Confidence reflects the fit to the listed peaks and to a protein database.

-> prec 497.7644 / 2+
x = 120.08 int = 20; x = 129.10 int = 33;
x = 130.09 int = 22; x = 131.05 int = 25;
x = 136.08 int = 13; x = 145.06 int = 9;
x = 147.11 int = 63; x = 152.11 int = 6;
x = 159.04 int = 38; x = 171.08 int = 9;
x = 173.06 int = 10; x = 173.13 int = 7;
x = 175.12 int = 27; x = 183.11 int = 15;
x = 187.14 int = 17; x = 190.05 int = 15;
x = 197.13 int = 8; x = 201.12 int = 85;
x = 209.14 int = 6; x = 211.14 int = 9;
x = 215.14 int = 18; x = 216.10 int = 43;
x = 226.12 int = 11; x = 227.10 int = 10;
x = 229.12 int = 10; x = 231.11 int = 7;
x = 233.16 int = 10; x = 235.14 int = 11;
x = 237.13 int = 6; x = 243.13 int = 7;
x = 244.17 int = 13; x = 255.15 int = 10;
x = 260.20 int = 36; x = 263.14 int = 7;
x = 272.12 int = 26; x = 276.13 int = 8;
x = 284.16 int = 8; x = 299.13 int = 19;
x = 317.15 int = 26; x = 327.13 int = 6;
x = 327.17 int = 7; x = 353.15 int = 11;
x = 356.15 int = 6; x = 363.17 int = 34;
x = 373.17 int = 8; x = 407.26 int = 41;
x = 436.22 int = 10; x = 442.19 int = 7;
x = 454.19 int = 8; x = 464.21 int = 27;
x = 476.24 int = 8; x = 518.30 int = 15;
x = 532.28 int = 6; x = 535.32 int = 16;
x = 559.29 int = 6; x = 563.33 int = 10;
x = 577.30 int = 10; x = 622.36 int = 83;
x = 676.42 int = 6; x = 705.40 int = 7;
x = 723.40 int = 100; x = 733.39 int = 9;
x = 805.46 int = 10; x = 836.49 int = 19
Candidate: [+43.0058]-DLTSQFLK - almost certain
Molecular formula: C44H71N11O15 | Precursor mass error: +1.1 ppm | Intensity explained: 63% | Backbone bonds with an ion: 7 of 7 | Protein match: Protein Niban 1 (NIBAN1, Q9BZQ8) | Location: 53-60 | Organism: Homo sapiens | Observed mass: 993.514 Da | Order not shown by the fragments: none
Annotated peaks:
x = 120.08 int = 20 label = imm(F); x = 129.10 int = 33 label = y1-H2O+;
x = 130.09 int = 22 label = y1-NH3+; x = 131.05 int = 25 label = a1+;
x = 136.08 int = 13 label = ?; x = 145.06 int = 9 label = ?;
x = 147.11 int = 63 label = y1+; x = 152.11 int = 6 label = ?;
x = 159.04 int = 38 label = b1+; x = 171.08 int = 9 label = ?;
x = 173.06 int = 10 label = ?; x = 173.13 int = 7 label = ?;
x = 175.12 int = 27 label = ?; x = 183.11 int = 15 label = ?;
x = 187.14 int = 17 label = int(LT-CO); x = 190.05 int = 15 label = ?;
x = 197.13 int = 8 label = int(LT-H2O); x = 201.12 int = 85 label = ?;
x = 209.14 int = 6 label = ?; x = 211.14 int = 9 label = ?;
x = 215.14 int = 18 label = int(LT); x = 216.10 int = 43 label = int(SQ);
x = 226.12 int = 11 label = ?; x = 227.10 int = 10 label = ?;
x = 229.12 int = 10 label = ?; x = 231.11 int = 7 label = ?;
x = 233.16 int = 10 label = ?; x = 235.14 int = 11 label = ?;
x = 237.13 int = 6 label = ?; x = 243.13 int = 7 label = ?;
x = 244.17 int = 13 label = ?; x = 255.15 int = 10 label = ?;
x = 260.20 int = 36 label = y2+; x = 263.14 int = 7 label = ?;
x = 272.12 int = 26 label = b2+; x = 276.13 int = 8 label = int(QF);
x = 284.16 int = 8 label = ?; x = 299.13 int = 19 label = int(TSQ-H2O);
x = 317.15 int = 26 label = int(TSQ); x = 327.13 int = 6 label = ?;
x = 327.17 int = 7 label = ?; x = 353.15 int = 11 label = ?;
x = 356.15 int = 6 label = ?; x = 363.17 int = 34 label = int(SQF);
x = 373.17 int = 8 label = b3+; x = 407.26 int = 41 label = y3+;
x = 436.22 int = 10 label = ?; x = 442.19 int = 7 label = b4-H2O+;
x = 454.19 int = 8 label = ?; x = 464.21 int = 27 label = int(TSQF);
x = 476.24 int = 8 label = ?; x = 518.30 int = 15 label = y4-NH3+;
x = 532.28 int = 6 label = ?; x = 535.32 int = 16 label = y4+;
x = 559.29 int = 6 label = ?; x = 563.33 int = 10 label = ?;
x = 577.30 int = 10 label = ?; x = 622.36 int = 83 label = y5+;
x = 676.42 int = 6 label = ?; x = 705.40 int = 7 label = y6-H2O+;
x = 723.40 int = 100 label = y6+; x = 733.39 int = 9 label = ?;
x = 805.46 int = 10 label = ?; x = 836.49 int = 19 label = y7+

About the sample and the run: The sample originates from Homo sapiens. Experimental condition: clinical group: histologically normal; time: adult; material: monocytes; extract: basic reversed-phase peptide fractionation; method: basic reversed-phase fractionation, LTQ Orbitrap Elite; fraction: 14. The proteins were cleaved with trypsin. MS/MS fragmentation: HCD.